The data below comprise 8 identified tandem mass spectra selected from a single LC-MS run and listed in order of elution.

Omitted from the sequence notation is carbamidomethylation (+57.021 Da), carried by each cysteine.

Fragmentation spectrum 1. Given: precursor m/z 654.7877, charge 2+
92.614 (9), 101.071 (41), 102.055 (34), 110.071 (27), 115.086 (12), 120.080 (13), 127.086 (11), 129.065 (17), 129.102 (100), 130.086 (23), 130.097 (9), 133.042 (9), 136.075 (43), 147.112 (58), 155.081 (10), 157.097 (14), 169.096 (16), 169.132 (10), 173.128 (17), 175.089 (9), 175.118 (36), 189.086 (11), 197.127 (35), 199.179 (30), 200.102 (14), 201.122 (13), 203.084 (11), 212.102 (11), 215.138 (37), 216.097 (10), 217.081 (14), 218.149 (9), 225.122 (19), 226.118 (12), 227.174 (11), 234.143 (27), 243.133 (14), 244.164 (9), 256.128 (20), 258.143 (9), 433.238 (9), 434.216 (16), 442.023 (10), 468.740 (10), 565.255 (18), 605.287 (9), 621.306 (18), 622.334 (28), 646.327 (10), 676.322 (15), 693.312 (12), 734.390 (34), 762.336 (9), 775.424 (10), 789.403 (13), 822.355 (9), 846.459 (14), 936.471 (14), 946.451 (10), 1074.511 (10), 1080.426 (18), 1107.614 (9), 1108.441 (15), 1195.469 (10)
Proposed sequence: LSGDNEQMQMR (confidence 90%)
Modifications: none; Chemical formula: C50H85N17O20S2; Monoisotopic mass: 1307.5598 Da; Bond coverage: 8 of 10; From protein: CAP-Gly domain containing linker protein 1 (CLIP1, A0A671VVG4); Species: Sparus aurata
Explained peaks:
101.071: imm. Q
102.055: imm. E
173.128: a2
175.118: y1
201.122: b2
258.143: b3
434.216: y3
565.255: y4
693.312: y5
822.355: y6
1108.441: y9
1195.469: y10

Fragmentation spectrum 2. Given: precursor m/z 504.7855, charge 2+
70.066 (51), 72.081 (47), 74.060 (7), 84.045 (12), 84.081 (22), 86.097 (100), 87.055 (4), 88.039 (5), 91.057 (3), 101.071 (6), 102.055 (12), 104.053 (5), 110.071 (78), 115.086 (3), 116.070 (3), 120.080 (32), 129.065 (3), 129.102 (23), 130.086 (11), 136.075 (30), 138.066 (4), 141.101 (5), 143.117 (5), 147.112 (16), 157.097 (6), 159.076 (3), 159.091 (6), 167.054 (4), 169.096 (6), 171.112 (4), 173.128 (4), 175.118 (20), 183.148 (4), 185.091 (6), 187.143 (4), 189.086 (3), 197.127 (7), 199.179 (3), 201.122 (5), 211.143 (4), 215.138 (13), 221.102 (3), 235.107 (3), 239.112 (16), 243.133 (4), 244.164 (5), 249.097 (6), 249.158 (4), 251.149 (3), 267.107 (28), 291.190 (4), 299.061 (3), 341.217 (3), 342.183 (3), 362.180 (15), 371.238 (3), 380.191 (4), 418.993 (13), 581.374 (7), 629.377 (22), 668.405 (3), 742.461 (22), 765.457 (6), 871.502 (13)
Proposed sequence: HELPMLIR (confidence 98%)
Modifications: none; Chemical formula: C45H77N13O11S; Monoisotopic mass: 1007.5586 Da; Bond coverage: 4 of 7; From protein: Uridine 5'-monophosphate synthase (UMPS, A0A671V2M7); Species: Sparus aurata
Explained peaks:
70.066: imm. P
84.045: imm. E-H2O
86.097: imm. L/I
102.055: imm. E
104.053: imm. M
110.071: imm. H
175.118: y1
183.148: internal LP-CO
211.143: internal LP
215.138: internal EL-CO
239.112: a2
243.133: internal EL
249.097: b2-H2O
267.107: b2
342.183: internal LPM
362.180: b3-H2O
380.191: b3
629.377: y5
742.461: y6
871.502: y7

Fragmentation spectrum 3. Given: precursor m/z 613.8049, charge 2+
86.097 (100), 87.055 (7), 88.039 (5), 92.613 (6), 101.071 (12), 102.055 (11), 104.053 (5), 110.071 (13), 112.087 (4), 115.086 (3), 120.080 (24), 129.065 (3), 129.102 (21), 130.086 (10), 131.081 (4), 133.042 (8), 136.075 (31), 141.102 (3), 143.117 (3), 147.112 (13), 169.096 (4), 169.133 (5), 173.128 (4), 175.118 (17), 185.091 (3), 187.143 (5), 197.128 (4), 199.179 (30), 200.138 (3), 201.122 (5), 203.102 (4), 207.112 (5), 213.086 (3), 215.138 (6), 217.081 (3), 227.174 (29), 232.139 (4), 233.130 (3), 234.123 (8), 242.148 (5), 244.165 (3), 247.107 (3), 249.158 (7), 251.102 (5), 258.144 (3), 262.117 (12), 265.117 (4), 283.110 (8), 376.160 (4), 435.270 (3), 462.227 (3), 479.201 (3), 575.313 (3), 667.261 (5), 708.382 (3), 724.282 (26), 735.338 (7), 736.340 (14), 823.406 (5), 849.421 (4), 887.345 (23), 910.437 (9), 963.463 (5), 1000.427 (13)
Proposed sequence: LIIYGGMSGCR (confidence 99%)
Modifications: only the fixed ones; Chemical formula: C52H87N15O15S2; Monoisotopic mass: 1225.5947 Da; Bond coverage: 6 of 10
Explained peaks:
86.097: imm. L/I
104.053: imm. M
112.087: imm. R-NH3
133.042: imm. C(cam)
136.075: imm. Y
175.118: y1
199.179: a2
227.174: b2
479.201: y4
667.261: y6
724.282: y7
887.345: y8
1000.427: y9

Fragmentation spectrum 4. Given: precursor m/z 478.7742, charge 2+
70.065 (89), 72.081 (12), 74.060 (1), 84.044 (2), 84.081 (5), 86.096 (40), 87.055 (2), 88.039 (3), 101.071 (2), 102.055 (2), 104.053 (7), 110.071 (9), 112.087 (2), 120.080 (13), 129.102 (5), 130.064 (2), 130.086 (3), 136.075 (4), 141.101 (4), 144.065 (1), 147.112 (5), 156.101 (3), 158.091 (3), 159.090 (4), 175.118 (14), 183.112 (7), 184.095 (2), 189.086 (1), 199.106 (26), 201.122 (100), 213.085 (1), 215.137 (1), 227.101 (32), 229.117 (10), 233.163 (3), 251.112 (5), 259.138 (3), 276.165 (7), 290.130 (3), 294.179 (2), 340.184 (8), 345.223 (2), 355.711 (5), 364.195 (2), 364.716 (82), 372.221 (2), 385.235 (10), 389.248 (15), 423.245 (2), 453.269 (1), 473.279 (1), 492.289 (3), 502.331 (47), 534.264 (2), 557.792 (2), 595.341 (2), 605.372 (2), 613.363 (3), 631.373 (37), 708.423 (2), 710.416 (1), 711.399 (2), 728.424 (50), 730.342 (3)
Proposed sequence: DLPELLTR (confidence 99%)
Modifications: none; Chemical formula: C42H73N11O14; Monoisotopic mass: 955.5338 Da; Bond coverage: 6 of 7
Explained peaks:
70.065: imm. P
74.060: imm. T
84.044: imm. E-H2O
86.096: imm. L/I
88.039: a1
102.055: imm. E
112.087: imm. R-NH3
158.091: y1-NH3
175.118: y1
199.106: internal PE-CO
201.122: a2
215.137: internal LT
227.101: internal PE
229.117: b2
259.138: y2-NH3
276.165: y2
340.184: internal LPE
355.711: y6-H2O++
364.716: y6++
372.221: y3-NH3
389.248: y3
453.269: internal LPEL
502.331: y4
613.363: y5-H2O
631.373: y5
710.416: y6-H2O
711.399: y6-NH3
728.424: y6

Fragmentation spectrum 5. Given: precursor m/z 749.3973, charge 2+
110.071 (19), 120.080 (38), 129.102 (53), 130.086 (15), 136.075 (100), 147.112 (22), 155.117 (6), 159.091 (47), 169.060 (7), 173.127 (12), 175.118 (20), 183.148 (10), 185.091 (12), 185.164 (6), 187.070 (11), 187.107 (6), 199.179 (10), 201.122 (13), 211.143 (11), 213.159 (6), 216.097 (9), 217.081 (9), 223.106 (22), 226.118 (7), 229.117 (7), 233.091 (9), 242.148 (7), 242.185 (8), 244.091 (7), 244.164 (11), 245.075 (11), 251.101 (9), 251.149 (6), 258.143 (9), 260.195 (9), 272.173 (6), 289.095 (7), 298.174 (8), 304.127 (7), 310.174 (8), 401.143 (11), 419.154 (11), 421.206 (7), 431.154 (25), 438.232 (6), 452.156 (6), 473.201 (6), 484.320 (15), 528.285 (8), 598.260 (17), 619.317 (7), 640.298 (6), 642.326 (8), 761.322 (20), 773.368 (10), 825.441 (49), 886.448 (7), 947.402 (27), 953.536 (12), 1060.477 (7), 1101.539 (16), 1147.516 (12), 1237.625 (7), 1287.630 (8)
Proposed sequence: LPSVSQLMNPQQR (confidence 90%)
Modifications: none; Chemical formula: C63H108N20O20S; Monoisotopic mass: 1496.7769 Da; Bond coverage: 8 of 12; From protein: Tumor protein 63 (p63) (TP63, A0A671UWB9); Species: Sparus aurata
Explained peaks:
175.118: y1
183.148: a2
211.143: b2
298.174: b3
528.285: y4
642.326: y5
773.368: y6
886.448: y7
1101.539: y9
1287.630: y11

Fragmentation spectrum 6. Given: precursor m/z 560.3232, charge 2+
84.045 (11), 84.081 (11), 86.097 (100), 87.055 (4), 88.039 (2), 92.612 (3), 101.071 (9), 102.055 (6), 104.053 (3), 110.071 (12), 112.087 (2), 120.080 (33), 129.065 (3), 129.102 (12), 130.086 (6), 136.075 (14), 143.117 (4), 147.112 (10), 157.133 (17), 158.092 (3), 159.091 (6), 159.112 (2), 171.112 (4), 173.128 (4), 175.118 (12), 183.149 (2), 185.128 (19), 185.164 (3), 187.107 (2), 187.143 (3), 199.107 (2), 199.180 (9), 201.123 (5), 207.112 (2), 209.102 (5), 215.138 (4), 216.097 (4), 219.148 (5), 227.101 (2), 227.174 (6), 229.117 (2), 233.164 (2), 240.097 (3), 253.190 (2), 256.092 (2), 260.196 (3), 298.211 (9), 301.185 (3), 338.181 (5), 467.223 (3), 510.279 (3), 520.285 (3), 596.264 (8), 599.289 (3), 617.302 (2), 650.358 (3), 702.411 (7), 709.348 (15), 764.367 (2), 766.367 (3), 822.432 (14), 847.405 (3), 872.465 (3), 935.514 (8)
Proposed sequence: ALLLLEEYR (confidence 99%)
Modifications: none; Chemical formula: C52H86N12O15; Monoisotopic mass: 1118.6336 Da; Bond coverage: 7 of 8; From protein: Disks large homolog 1 (LOC115573031, A0A671ULX1); Species: Sparus aurata
Explained peaks:
84.045: imm. E-H2O
86.097: imm. L/I
102.055: imm. E
112.087: imm. R-NH3
136.075: imm. Y
157.133: a2
158.092: y1-NH3
175.118: y1
185.128: b2
199.180: internal LL-CO
227.174: internal LL
298.211: b3
338.181: y2
467.223: y3
596.264: y4
709.348: y5
822.432: y6
935.514: y7

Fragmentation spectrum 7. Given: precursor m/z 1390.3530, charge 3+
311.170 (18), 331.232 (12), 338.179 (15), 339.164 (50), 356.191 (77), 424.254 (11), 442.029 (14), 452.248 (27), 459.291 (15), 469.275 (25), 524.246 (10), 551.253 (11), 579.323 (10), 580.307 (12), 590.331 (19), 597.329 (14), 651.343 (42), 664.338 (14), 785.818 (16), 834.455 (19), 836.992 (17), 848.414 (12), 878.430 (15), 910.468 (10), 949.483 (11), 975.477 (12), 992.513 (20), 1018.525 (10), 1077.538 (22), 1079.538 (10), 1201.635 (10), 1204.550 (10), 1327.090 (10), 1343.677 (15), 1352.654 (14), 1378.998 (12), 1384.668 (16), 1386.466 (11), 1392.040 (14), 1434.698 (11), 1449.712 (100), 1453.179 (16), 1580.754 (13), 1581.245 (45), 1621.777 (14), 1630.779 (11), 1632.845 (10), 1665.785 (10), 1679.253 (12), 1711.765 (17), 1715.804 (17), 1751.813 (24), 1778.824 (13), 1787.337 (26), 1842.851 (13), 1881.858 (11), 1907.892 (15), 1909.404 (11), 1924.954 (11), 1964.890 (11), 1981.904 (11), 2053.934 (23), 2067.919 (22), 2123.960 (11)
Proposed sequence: QNLLQAAGNVGQASGELLSHIGETDTDPQFQDMLMQLAK (confidence 90%)
Modifications: none; Chemical formula: C177H286N50O62S2; Monoisotopic mass: 4168.0205 Da; Bond coverage: 17 of 38; From protein: Talin 1 (TLN1, A0A671YKR0); Species: Sparus aurata
Explained peaks:
331.232: y3
338.179: b3-H2O
339.164: b3-NH3
356.191: b3
452.248: b4-NH3
459.291: y4
469.275: b4
579.323: b5-H2O
580.307: b5-NH3
590.331: y5
597.329: b5
651.343: b6-NH3
834.455: y7
910.468: b9
949.483: y8
992.513: b10-NH3
1077.538: y9
1352.654: y11
1384.668: parent-NH3+++
1449.712: y12
1580.754: y29++
1581.245: y29++ 13C
1665.785: y14
1715.804: y32++
1881.858: y16
2067.919: y18

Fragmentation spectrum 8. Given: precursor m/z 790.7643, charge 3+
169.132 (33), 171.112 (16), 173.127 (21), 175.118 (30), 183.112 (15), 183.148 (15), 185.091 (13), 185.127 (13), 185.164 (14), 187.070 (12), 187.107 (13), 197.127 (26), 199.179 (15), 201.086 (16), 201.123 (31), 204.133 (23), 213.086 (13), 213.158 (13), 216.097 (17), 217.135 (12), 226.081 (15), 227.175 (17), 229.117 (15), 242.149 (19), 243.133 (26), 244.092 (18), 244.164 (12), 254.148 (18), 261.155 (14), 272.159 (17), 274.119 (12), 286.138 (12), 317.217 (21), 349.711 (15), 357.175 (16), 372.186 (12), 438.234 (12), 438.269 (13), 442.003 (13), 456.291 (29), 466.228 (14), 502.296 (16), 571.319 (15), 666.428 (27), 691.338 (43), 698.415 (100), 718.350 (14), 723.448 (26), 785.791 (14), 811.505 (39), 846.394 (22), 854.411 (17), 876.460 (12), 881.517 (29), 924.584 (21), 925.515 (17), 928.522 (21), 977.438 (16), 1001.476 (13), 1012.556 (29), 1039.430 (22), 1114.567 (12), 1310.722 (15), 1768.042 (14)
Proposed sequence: QTGPVYAEMIENLLLPVLQNK (confidence 90%)
Modifications: none; Chemical formula: C107H176N26O32S; Monoisotopic mass: 2369.2665 Da; Bond coverage: 7 of 20; From protein: Family with sequence similarity 135 member A (FAM135A, A0A671WZA4); Species: Sparus aurata
Explained peaks:
213.086: b2-NH3
254.148: internal GPV
261.155: y2
349.711: y6++
357.175: internal IEN
372.186: y3-NH3
438.269: internal PVLQ
466.228: b5-NH3
502.296: y4
698.415: y6
811.505: y7
846.394: b8
924.584: y8
977.438: b9

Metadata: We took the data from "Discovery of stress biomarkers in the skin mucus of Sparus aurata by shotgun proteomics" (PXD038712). Sampled organism(s): Sparus aurata. Sample details: material: skin mucus; treatment: hypoxia. Proteolytic enzyme: trypsin. For these measurements the instrument was Q Exactive.